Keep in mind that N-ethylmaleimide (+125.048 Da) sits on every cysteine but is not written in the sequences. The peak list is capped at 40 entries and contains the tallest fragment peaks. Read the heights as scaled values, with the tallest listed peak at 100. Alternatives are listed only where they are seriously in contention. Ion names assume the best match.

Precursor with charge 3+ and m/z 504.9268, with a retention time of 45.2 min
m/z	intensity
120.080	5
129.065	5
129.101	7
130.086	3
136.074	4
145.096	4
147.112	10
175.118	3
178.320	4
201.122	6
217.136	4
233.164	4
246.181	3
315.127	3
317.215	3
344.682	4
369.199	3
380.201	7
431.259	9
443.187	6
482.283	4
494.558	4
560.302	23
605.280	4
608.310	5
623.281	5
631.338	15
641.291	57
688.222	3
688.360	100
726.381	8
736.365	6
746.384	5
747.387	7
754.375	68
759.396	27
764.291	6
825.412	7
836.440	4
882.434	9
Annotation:
| m/z | ion |
|---|---|
| 147.112 | y1 +K |
| 246.181 | y2 +V |
| 317.215 | y3 +A |
| 431.259 | y4 +N |
| 560.302 | y5 +E |
| 631.338 | y6 +A |
| 688.360 | y7 +G |
| 344.682 | y7^2 |
| 759.396 | y8 +A |
| 380.201 | y8^2 |
| 641.291 | b5 |
| 754.375 | b6 +L |
| 825.412 | b7 +A |
| 882.434 | b8 +G |
| 129.101 | y1-18 |
| 130.086 | y1-17 |
| 623.281 | b5-18 |
| 736.365 | b6-18 |
| 726.381 | a6 |
| 129.065 | internal AG |
| 315.127 | internal AEN |
| 120.080 | imm(F) |
| 136.074 | imm(Y) |
Proposed peptide: KFYSDLAGAENAVK
Chance of being right: 0.99
Other contenders: none
Molecular formula: C68H105N17O22 | Monoisotopic mass: 1511.7620 Da | Explained intensity: 83% | Cleavages seen: 9 of 13 | Neutral mass: 1511.759 Da | Residues the ladder does not order: K1-D5

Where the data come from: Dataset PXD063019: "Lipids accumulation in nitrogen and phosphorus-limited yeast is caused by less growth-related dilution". Species listed for the study: Yarrowia lipolytica and Rhodotorula toruloides. For digestion, trypsin was used. Fragmented by HCD.